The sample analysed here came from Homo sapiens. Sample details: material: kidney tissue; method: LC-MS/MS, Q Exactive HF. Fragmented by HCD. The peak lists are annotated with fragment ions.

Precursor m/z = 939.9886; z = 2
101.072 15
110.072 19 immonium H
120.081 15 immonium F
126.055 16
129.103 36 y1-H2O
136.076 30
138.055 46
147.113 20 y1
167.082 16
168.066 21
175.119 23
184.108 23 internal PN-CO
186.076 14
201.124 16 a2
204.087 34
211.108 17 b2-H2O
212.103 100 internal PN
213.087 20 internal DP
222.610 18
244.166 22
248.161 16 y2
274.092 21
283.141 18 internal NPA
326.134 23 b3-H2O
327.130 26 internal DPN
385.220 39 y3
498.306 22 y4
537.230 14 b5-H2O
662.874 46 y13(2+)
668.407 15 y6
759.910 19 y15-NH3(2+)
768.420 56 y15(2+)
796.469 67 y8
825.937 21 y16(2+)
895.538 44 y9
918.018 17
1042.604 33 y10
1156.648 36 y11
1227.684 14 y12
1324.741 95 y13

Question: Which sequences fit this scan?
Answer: EVDPNPANFVGAGIIHTK, probability 0.99